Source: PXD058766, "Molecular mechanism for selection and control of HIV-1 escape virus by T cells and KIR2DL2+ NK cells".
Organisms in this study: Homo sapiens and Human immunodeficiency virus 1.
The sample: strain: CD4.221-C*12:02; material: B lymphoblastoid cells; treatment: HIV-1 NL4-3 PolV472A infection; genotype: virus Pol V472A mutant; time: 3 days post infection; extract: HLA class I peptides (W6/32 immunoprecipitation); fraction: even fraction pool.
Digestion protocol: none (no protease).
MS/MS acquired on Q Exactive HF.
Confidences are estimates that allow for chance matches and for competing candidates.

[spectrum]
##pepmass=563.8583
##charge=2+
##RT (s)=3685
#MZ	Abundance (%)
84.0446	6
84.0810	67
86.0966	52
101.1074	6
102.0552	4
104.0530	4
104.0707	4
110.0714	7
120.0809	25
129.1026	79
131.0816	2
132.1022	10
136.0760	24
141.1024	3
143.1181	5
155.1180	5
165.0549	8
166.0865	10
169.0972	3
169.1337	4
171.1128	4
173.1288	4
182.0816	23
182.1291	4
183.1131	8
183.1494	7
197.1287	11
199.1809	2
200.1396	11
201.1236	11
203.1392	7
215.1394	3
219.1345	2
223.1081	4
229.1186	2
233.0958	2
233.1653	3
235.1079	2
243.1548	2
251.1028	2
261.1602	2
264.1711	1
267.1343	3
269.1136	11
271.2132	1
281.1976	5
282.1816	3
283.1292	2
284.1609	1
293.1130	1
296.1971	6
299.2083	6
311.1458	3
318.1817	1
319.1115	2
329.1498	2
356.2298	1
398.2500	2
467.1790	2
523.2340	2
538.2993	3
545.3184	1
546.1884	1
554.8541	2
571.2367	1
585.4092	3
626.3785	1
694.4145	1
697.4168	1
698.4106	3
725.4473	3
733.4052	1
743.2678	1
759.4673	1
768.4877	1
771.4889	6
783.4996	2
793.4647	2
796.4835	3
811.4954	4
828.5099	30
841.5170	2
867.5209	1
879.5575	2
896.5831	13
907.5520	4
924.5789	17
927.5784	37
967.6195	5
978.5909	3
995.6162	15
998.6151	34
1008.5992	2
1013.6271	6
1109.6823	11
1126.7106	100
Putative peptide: KAVGWRLIAL
Assignment confidence: very strong, 99%
Modified residues: none | Chemical formula: C54H91N15O11 | Monoisotopic mass: 1125.7022 Da | Mass error: -0.2 ppm | Cleavages seen: 9 of 9 | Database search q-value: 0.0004 | Organism: Homo sapiens | Neutral mass: 1125.702 Da | Residues whose order the peaks leave open: none
Interpreted peaks: 132.1022 (y1), 203.1392 (y2), 585.4092 (y5), 771.4889 (y6), 828.5099 (y7), 927.5784 (y8), 998.6151 (y9), 200.1396 (b2), 299.2083 (b3), 356.2298 (b4), 698.4106 (b6), 811.4954 (b7), 924.5789 (b8), 995.6162 (b9), 182.1291 (b2-H2O), 183.1131 (b2-NH3), 281.1976 (b3-H2O), 282.1816 (b3-NH3), 907.5520 (b8-NH3), 978.5909 (b9-NH3), 101.1074 (a1), 271.2132 (a3), 783.4996 (a7), 896.5831 (a8), 967.6195 (a9), 554.8541 (prec-H2O^2), 1126.7106 (prec), 84.0810 (K-NH3 immonium), 86.0966 (L/I immonium)